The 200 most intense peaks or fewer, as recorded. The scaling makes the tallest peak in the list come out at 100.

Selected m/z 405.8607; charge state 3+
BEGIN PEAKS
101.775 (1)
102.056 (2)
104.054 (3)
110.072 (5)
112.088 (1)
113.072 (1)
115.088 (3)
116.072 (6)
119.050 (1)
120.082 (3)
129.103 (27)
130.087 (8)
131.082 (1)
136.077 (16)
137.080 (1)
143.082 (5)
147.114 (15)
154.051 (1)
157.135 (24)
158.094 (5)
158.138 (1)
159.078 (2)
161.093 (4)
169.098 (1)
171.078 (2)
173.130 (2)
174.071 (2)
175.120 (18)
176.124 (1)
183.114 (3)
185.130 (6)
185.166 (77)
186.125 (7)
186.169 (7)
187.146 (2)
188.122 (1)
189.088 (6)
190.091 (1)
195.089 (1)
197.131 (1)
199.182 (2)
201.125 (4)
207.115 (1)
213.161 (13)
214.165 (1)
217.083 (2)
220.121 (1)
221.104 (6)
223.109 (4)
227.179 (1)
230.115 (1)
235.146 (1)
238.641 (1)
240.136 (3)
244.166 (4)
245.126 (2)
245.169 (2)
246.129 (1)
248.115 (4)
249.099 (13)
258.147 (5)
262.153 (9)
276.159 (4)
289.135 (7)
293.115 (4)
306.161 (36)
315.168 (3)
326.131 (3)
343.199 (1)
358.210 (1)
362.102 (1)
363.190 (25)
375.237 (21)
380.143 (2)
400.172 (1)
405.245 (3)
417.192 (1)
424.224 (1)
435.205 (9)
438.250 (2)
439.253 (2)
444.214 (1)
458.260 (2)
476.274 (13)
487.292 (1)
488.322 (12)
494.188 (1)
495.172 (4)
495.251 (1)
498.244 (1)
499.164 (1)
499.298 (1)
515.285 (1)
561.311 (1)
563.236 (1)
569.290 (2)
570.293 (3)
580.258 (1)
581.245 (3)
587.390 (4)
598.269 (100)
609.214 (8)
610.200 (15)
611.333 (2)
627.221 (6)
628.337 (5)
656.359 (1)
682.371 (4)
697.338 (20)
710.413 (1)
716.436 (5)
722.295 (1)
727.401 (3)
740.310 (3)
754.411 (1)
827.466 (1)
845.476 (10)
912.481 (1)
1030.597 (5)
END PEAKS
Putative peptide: QHMDDLLSEK (0.99)
PTMs: none | Chemical formula: C50H82N14O19S | Monoisotopic mass: 1214.5601 Da | Precursor mass error: +0.1 ppm | Matched intensity: 23% | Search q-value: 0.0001 | Source protein: Regulatory protein RapG (rapG, O32294) | Residues: 311-320 | Observed mass: 1214.560 Da
Annotated peaks: 102.056 is Imm-E, 104.054 is Imm-M, 110.072 is Imm-H, 129.103 is y1-H2O+, 130.087 is y1-NH3+, 147.114 is y1+, 238.641 is y4++, 248.115 is b2-H2O+, 249.099 is b2-NH3+, 258.147 is y2-H2O+, 276.159 is y2+, 362.102 is internal-MDD, 363.190 is y3+, 380.143 is b3-NH3+, 458.260 is y4-H2O+, 476.274 is y4+, 494.188 is b4-H2O+, 495.172 is b4-NH3+, 499.164 is internal-HMDD, 609.214 is b5-H2O+, 610.200 is b5-NH3+, 627.221 is b5+, 722.295 is b6-H2O+, 740.310 is b6+

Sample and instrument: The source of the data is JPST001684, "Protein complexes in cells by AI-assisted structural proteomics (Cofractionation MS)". Sample origin: Bacillus subtilis subsp. subtilis str. 168. Experimental condition: strain: 168. The peptides come from proteins digested with trypsin. Recorded on Q Exactive.